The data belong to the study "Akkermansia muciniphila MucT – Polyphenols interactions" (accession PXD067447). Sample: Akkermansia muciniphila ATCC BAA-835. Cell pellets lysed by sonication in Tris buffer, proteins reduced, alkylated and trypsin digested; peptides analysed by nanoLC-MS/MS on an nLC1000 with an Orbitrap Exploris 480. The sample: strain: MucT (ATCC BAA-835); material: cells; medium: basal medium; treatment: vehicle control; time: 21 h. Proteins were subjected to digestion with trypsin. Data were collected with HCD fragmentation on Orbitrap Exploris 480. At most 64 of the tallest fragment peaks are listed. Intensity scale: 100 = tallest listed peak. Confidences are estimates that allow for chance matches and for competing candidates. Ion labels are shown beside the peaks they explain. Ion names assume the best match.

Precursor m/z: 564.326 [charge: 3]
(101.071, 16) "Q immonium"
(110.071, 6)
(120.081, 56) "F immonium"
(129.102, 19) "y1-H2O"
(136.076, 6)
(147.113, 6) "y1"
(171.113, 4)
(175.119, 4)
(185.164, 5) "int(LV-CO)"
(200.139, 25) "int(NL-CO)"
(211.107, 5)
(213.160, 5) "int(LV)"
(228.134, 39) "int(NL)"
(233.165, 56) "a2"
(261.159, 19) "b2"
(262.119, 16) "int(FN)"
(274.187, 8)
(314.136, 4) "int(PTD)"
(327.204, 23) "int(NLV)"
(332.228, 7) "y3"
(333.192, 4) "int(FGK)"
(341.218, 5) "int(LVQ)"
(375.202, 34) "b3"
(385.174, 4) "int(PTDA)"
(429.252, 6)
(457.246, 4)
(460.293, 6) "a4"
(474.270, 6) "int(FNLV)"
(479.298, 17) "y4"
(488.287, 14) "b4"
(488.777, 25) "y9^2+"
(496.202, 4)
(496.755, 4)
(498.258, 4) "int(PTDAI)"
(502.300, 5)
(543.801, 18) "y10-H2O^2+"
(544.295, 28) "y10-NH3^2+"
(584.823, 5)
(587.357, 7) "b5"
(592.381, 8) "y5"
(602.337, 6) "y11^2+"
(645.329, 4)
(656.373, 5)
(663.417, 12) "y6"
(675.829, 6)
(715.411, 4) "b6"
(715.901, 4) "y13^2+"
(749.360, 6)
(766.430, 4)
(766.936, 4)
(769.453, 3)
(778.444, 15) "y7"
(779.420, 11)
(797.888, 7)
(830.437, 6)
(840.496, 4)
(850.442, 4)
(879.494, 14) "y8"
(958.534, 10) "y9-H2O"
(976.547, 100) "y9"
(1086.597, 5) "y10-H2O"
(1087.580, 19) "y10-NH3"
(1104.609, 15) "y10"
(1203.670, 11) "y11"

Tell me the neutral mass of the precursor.
1689.956 Da, the result of (m/z minus 1.00728) times 3.

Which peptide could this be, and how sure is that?
LFNLVQPTDAIFGKK - very high
Likely co-fragmented peptide: SALDRIIAAGGYIDVR (3+), giving y1 175.119, y2 274.187, y4 502.300, b6 656.373, b7 769.453, b8 840.496, y8 850.442